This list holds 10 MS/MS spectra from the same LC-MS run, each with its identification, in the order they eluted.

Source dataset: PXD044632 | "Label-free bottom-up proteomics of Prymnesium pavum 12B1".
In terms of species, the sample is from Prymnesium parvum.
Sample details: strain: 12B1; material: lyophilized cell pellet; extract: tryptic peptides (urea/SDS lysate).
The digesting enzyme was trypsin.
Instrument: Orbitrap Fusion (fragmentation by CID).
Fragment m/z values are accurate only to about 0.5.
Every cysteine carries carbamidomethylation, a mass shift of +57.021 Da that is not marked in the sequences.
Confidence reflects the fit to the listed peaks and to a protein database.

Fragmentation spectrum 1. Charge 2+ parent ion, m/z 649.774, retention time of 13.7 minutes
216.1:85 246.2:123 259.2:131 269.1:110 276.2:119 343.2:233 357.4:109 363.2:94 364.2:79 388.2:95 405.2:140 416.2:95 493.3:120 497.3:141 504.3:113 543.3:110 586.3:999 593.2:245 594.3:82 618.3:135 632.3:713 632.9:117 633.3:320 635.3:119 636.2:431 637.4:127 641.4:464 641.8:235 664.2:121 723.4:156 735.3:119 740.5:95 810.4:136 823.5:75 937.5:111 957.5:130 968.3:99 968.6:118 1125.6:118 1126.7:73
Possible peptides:
  SGAM(ox)DSAAM(ox)QAAR, probability 90%
Intensity explained: 14%; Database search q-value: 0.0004; Observed mass: 1297.533 Da
What each peak is: 636.2 b7; 618.3 b7-H2O; 637.4 b7+i; 246.2 y2; 363.2 b4; 216.1 b3

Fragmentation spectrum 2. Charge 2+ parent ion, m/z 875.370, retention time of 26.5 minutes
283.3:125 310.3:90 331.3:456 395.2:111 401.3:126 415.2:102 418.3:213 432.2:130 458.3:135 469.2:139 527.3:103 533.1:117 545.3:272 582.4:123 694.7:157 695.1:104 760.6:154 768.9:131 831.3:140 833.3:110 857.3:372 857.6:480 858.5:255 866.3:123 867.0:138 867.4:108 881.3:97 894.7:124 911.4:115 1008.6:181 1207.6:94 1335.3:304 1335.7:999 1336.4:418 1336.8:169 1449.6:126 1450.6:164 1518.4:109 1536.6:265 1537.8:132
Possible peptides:
  NVSNPDDDASSDTTPSK, probability 99%
Intensity explained: 48%; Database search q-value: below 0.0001; Observed mass: 1748.725 Da
What each peak is: 1335.7 y13; 857.6 b8; 331.3 y3; 1536.6 y15; 858.5 b8+i; 1008.6 y10; 1537.8 y15+i; 768.9 y15²⁺; 432.2 y4; 1449.6 y14; 283.3 b3-H2O; 866.3 parent-H2O²⁺; 533.1 y5; 911.4 b9-NH3; 415.2 b4

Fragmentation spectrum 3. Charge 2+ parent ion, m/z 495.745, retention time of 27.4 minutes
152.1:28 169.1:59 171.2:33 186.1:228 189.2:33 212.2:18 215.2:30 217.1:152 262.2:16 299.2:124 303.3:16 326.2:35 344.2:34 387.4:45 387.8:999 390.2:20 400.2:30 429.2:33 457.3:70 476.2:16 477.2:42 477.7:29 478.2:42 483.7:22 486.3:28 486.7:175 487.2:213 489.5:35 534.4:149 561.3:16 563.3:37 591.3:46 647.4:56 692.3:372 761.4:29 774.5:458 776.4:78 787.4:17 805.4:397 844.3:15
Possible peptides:
  TDPNPYVGK, probability 98%
Intensity explained: 51%; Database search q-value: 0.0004; Observed mass: 989.475 Da
What each peak is: 387.8 y7²⁺; 774.5 y7; 186.1 y2-H2O; 486.7 parent-H2O²⁺; 217.1 b2; 563.3 y5; 189.2 a2; 400.2 a4; 787.4 b7; 303.3 y3; 844.3 b8

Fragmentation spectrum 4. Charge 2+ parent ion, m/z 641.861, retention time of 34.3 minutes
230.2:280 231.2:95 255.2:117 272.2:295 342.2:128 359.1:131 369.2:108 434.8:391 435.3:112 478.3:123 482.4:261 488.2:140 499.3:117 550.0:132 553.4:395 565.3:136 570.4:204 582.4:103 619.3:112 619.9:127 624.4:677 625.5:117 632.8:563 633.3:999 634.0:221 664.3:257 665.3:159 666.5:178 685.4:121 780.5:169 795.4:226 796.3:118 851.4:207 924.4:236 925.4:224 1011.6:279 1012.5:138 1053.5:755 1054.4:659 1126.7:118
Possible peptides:
  LATEANLAARPR, probability 99%
Intensity explained: 41%; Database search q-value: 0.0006; Observed mass: 1281.707 Da
What each peak is: 633.3 parent-H2O²⁺; 553.4 y5-NH3; 434.8 y8²⁺; 272.2 y2; 1011.6 b10; 482.4 y4-NH3; 570.4 y5; 666.5 y6-NH3; 780.5 y7-NH3; 1012.5 b10+i; 550.0 y10²⁺; 342.2 y6²⁺; 685.4 a7; 255.2 y2-NH3; 499.3 y4; 582.4 b6-H2O

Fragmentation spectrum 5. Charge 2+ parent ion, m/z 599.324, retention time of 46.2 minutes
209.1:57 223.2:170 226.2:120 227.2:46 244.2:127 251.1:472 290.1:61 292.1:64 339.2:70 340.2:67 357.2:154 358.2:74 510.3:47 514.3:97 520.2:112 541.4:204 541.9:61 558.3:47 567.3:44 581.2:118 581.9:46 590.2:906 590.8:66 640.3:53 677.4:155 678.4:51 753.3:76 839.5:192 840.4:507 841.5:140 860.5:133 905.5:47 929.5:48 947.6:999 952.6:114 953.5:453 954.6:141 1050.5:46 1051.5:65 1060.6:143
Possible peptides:
  HLSGLEEATLK, probability 90%
Intensity explained: 45%; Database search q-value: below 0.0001; Observed mass: 1196.633 Da
What each peak is: 947.6 y9; 590.2 parent-H2O²⁺; 251.1 b2; 223.2 a2; 1060.6 y10; 860.5 y8; 1051.5 b10; 929.5 y9-H2O

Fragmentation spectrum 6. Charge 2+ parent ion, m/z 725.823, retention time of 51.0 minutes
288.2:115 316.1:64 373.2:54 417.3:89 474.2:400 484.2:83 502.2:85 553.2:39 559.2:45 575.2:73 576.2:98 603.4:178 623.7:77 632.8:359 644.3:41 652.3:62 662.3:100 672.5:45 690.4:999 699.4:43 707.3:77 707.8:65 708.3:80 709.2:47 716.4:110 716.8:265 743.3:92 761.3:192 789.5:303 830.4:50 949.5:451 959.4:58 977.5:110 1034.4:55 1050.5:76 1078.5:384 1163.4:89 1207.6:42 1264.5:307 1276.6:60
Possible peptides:
  SVGEECVSEGELR, probability 99%
Intensity explained: 84%; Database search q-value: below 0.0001; Observed mass: 1449.631 Da
What each peak is: 690.4 y6; 949.5 y8; 474.2 y4; 1078.5 y9; 632.8 y11²⁺; 1264.5 y11; 789.5 y7; 716.8 parent-H2O²⁺; 761.3 b7; 603.4 y5; 288.2 y2; 977.5 b9; 662.3 b6; 743.3 b7-H2O; 1163.4 b11; 417.3 y3; 502.2 b5; 484.2 b5-H2O; 1276.6 b12; 959.4 b9-H2O; 1034.4 b10; 373.2 b4; 830.4 b8-H2O; 672.5 y6-H2O; 1207.6 y10; 644.3 b6-H2O

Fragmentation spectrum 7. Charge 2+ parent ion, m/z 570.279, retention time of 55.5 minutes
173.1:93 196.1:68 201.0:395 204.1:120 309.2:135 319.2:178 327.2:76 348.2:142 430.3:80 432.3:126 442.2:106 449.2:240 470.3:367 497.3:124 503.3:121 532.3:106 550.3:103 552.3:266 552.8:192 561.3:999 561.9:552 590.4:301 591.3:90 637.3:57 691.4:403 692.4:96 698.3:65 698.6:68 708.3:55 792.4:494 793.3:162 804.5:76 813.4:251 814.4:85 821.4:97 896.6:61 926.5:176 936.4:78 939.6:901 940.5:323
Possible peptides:
  AEFTTSALDGK, probability 99%
Intensity explained: 73%; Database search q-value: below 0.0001; Observed mass: 1138.543 Da
What each peak is: 561.3 parent-H2O²⁺; 939.6 y9; 792.4 y8; 691.4 y7; 201.0 b2; 470.3 y9²⁺; 940.5 y9+i; 590.4 y6; 449.2 b4; 319.2 y3; 793.3 y8+i; 348.2 b3; 432.3 y4; 503.3 y5; 204.1 y2; 532.3 b5-H2O; 550.3 b5; 821.4 b8; 692.4 y7+i; 173.1 a2; 591.3 y6+i; 936.4 b9; 804.5 b8-NH3; 637.3 b6; 708.3 b7

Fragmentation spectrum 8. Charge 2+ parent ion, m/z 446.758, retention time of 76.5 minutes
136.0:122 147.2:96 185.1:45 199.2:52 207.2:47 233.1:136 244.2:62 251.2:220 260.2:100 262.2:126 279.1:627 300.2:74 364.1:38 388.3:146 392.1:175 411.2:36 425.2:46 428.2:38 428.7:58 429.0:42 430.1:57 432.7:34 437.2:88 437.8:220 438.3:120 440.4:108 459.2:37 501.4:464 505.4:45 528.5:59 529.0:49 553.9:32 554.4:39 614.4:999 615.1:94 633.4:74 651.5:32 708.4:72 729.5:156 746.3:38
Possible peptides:
  YDILQIK, probability 99%
Intensity explained: 67%; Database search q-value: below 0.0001; Observed mass: 891.501 Da
What each peak is: 614.4 y5; 279.1 b2; 501.4 y4; 437.8 parent-H2O²⁺; 251.2 a2; 392.1 b3; 729.5 y6; 388.3 y3; 260.2 y2; 147.2 y1; 633.4 b5; 505.4 b4; 364.1 a3; 746.3 b6

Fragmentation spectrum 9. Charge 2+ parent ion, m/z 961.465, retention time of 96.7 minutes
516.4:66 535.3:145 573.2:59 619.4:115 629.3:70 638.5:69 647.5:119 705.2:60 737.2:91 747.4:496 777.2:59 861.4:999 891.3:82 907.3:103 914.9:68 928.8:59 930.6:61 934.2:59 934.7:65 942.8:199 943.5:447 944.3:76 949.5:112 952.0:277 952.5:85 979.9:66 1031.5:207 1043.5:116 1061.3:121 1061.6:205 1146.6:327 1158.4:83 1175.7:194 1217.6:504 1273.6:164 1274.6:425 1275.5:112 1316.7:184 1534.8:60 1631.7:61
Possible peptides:
  LEESFVADAVNPDFAAAR, probability 90%
Intensity explained: 60%; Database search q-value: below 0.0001; Observed mass: 1920.915 Da
What each peak is: 861.4 y8; 1217.6 y12; 747.4 y7; 943.5 y9-NH3; 1146.6 y11; 1031.5 y10; 1061.6 b10; 1175.7 b11; 1316.7 y13; 535.3 y5; 1043.5 b10-H2O; 952.5 parent-H2O²⁺; 891.3 b8; 516.4 y10²⁺; 1534.8 b14

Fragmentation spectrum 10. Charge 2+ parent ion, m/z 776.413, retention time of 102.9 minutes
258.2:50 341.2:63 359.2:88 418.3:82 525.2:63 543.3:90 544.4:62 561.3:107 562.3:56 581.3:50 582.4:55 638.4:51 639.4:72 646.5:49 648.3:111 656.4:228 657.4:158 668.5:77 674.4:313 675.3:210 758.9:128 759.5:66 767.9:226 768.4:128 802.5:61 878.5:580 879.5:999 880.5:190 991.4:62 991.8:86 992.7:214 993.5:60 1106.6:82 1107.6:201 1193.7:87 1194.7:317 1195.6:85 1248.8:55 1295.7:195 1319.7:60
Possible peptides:
  SGLTSDLPLSYLASK, probability 99%
Intensity explained: 36%; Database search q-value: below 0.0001; Observed mass: 1550.811 Da
What each peak is: 878.5 y8; 674.4 b7; 656.4 b7-H2O; 648.3 y12²⁺; 561.3 b6; 543.3 b6-H2O; 359.2 b4; 1193.7 y11; 991.8 y9; 418.3 y4; 1106.6 y10; 668.5 y6; 341.2 b4-H2O; 258.2 b3; 581.3 y5; 646.5 a7